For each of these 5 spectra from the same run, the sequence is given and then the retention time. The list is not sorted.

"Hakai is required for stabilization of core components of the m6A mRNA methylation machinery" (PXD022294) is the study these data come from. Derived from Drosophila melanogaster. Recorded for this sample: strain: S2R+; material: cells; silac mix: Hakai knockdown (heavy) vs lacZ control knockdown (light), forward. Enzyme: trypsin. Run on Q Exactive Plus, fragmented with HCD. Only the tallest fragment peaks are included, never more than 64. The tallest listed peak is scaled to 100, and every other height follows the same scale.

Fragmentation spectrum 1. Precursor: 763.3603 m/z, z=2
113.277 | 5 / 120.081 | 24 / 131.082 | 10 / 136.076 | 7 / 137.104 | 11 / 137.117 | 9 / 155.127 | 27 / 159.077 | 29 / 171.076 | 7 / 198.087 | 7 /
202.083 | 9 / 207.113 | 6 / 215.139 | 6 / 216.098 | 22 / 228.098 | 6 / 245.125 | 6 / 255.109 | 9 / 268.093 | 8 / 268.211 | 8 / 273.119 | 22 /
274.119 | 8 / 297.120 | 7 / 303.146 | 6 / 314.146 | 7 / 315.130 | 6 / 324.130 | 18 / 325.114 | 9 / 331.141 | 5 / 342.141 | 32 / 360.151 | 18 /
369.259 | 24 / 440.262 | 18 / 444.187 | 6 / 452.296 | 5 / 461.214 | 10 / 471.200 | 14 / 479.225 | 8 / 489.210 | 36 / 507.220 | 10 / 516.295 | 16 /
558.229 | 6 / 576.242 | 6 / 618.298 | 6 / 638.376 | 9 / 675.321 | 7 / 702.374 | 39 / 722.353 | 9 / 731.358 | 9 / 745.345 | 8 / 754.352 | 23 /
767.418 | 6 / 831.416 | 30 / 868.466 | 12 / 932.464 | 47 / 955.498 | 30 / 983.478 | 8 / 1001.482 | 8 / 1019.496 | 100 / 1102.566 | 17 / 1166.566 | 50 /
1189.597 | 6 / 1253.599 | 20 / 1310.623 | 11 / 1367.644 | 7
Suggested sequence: TGGGSFSTEWM(+15.99)TLK(+8.01) (98%)
Fragment matches:
ion	m/z
y1	155.127
y2	268.211
y3	369.259
y4	516.295
y5	702.374
y6	831.416
y7	932.464
y8	1019.496
y9	1166.566
y10	1253.599
y11	1310.623
y12	1367.644
b2	159.077
b3	216.098
b4	273.119
b5	360.151
b6	507.220
y1-H2O	137.117
y4-CH4SO	452.296
y5-CH4SO	638.376
y6-CH4SO	767.418
y7-CH4SO	868.466
y8-CH4SO	955.498
y8-H2O	1001.482
y9-CH4SO	1102.566
y10-CH4SO	1189.597
y10-H2O^2	618.298
y12-H2O^2	675.321
b3-H2O	198.087
b4-H2O	255.109
b5-H2O	342.141
b6-H2O	489.210
b7-H2O	576.242
a2	131.082
a4	245.125
a6	479.225
precursor-CH4SO^2	731.358
precursor-H2O^2	754.352
internal GGS	202.083
internal TL	215.139
imm(F)	120.081
tR = 91.3 min

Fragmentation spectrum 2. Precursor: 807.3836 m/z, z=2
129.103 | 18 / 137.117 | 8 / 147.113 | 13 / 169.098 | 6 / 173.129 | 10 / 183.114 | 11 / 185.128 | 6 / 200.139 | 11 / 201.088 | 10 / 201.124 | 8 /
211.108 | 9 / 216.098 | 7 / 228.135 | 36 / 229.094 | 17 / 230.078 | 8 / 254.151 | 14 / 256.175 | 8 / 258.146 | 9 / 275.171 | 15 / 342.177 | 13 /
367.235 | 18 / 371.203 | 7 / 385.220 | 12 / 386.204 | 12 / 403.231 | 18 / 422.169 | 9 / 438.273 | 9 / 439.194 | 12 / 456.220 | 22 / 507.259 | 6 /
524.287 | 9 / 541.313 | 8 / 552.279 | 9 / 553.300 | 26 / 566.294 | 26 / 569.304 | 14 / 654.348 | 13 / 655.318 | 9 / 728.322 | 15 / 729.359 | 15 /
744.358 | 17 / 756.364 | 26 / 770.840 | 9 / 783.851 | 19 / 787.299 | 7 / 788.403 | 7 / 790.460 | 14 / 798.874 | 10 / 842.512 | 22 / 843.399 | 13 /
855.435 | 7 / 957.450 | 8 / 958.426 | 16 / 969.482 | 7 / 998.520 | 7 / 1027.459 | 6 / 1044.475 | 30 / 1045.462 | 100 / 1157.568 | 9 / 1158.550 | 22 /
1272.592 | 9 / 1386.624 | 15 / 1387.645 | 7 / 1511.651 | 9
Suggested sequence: LNNNISN(+0.98)NYYQQK (90%); alternatively LNNNISNN(+0.98)YYQQK (5%)
Too few site-determining ions to place the modification firmly.
Fragment matches under the best match:
ion	m/z
y1	147.113
y2	275.171
y3	403.231
y4	566.294
y5	729.359
y6	843.399
y7	958.426
y8	1045.462
y9	1158.550
y10	1272.592
y11	1386.624
b2	228.135
b3	342.177
b4	456.220
b5	569.304
y1-H2O	129.103
y2-NH3	258.146
y3-H2O	385.220
y3-NH3	386.204
y8-H2O	1027.459
b2-NH3	211.108
b4-NH3	439.194
b5-NH3	552.279
a2	200.139
a5	541.313
precursor-NH3^2	798.874
internal IS-CO	173.129
internal IS-H2O	183.114
internal IS	201.124
internal NN	229.094
internal N(+0.98)N	230.078
tR = 51.6 min

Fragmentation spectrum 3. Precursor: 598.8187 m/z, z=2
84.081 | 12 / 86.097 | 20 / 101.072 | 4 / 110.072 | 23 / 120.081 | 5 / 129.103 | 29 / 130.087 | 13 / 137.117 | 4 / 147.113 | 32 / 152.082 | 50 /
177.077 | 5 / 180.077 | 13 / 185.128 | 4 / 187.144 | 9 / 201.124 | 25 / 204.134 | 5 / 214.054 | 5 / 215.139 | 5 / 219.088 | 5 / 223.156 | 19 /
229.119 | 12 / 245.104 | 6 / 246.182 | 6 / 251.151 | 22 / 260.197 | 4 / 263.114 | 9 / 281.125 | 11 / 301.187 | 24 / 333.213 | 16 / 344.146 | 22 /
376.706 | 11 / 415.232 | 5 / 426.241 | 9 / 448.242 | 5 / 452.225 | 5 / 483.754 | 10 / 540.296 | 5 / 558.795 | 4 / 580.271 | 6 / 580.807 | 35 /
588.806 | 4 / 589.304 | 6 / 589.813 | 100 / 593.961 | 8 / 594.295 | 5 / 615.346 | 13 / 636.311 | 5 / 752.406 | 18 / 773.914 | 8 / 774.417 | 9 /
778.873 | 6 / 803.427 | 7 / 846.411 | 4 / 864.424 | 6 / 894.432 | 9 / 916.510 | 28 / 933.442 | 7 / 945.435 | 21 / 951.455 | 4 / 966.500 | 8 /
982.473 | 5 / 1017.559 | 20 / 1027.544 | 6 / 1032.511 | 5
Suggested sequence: (+42.01)-HTLNQIDSVK (85%)
Fragment matches:
ion	m/z
y1	147.113
y2	246.182
y3	333.213
y4	448.242
y7	803.427
y8	916.510
y9	1017.559
b1	180.077
b2	281.125
b5	636.311
b7	864.424
b8	951.455
y1-H2O	129.103
y1-NH3	130.087
b2-H2O	263.114
b7-H2O	846.411
b8-H2O	933.442
b9-H2O	1032.511
a1	152.082
precursor-H2O^2	589.813
internal TL-CO	187.144
internal ID-CO	201.124
internal TL	215.139
internal ID	229.119
imm(K-NH3)	84.081
imm(L/I)	86.097
imm(Q)	101.072
imm(H)	110.072
tR = 51.4 min

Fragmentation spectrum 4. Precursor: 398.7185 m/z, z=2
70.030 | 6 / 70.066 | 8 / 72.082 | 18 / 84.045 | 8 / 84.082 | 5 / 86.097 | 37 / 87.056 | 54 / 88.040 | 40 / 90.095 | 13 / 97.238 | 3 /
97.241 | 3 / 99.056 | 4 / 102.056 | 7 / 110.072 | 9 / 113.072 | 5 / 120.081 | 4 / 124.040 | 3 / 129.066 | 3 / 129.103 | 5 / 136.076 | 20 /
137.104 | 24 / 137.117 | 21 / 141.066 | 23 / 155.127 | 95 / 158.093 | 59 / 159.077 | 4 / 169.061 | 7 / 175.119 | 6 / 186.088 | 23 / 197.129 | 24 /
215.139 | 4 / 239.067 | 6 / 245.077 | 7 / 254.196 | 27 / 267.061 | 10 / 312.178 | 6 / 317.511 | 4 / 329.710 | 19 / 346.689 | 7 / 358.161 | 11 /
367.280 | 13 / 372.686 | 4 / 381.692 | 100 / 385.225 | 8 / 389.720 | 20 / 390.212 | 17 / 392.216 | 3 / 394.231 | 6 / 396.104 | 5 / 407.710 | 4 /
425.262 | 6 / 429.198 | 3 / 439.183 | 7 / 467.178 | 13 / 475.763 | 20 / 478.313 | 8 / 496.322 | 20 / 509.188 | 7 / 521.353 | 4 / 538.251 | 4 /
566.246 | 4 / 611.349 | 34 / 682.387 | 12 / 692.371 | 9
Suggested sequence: NADELVK(+8.01) (99%)
Fragment matches:
ion	m/z
y1	155.127
y2	254.196
y3	367.280
y4	496.322
y5	611.349
y6	682.387
b2	186.088
y1-H2O	137.117
y4-H2O	478.313
b2-NH3	169.061
a1	87.056
a2	158.093
internal DE	245.077
internal DEL	358.161
internal ADEL	429.198
imm(V)	72.082
imm(E-H2O)	84.045
imm(L/I)	86.097
imm(D)	88.040
imm(E)	102.056
tR = 22.8 min

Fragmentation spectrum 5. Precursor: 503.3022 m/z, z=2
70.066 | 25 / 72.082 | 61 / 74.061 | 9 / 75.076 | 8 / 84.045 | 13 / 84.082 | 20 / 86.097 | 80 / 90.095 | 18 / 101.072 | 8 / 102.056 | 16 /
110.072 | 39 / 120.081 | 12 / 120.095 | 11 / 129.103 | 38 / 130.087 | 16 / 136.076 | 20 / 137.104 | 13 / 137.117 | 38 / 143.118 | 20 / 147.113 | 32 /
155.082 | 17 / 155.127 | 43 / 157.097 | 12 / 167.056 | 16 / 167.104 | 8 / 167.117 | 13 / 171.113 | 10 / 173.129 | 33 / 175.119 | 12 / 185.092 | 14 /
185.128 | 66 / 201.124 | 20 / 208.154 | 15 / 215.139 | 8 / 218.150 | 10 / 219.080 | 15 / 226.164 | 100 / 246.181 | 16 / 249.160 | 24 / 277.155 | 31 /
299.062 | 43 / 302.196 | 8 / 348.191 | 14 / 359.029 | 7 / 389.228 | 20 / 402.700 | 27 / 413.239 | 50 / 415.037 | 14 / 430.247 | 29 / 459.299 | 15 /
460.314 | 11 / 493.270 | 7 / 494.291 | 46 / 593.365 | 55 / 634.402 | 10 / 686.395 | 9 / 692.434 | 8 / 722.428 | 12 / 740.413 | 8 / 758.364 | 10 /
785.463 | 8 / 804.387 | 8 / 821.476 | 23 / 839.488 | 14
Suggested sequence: R(+10.01)VLVDVER(+10.01) (99%)
Fragment matches:
ion	m/z
y1	185.128
y3	413.239
y6	740.413
y7	839.488
b5	593.365
b6	692.434
b7	821.476
y1-H2O	167.117
b2-NH3	249.160
imm(V)	72.082
imm(E-H2O)	84.045
imm(L/I)	86.097
imm(E)	102.056
tR = 36.5 min